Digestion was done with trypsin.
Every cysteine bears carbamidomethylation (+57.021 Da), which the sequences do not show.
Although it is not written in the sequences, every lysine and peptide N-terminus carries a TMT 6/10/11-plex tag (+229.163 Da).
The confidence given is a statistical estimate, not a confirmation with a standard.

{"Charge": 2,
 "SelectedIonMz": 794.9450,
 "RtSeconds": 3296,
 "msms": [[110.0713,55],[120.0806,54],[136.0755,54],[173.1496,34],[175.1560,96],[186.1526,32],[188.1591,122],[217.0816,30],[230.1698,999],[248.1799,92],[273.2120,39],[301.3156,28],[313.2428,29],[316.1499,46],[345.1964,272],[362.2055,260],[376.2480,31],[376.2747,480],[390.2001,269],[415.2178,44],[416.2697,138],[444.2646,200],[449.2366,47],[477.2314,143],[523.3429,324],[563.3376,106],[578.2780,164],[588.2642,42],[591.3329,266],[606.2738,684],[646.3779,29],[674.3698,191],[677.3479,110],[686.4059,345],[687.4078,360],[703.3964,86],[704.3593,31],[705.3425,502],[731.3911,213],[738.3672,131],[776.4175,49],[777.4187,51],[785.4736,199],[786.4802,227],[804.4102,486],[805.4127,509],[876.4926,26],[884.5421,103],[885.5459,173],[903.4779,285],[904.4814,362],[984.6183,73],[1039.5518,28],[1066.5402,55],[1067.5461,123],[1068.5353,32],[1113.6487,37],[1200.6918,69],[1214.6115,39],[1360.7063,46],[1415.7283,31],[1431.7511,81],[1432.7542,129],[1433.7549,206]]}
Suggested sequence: CSEVVVYFK
Probability: 99%
Modifications: only the fixed ones
Formula: C68[13C]8H119N13[15N]2O19S
Matched intensity: 54%
Backbone bonds with an ion: 8 of 8
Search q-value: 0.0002
Observed mass: 1587.875 Da
Residues the ladder does not order: none
Assignments: 230.1698 whole tag; 606.2738 b3; 705.3425 b4; 804.4102 b5; 376.2747 y1; 686.4059 y3; 523.3429 y2; 903.4779 b6; 390.2001 b1; 362.2055 a1; 785.4736 y4; 578.2780 a3; 477.2314 b2; 677.3479 a4; 884.5421 y5; 1066.5402 b7; 136.0755 imm. Y; 120.0806 imm. F; 776.4175 a5; 449.2366 a2; 316.1499 internal SEV; 415.2178 internal SEVV; 588.2642 b3-H2O; 217.0816 internal SE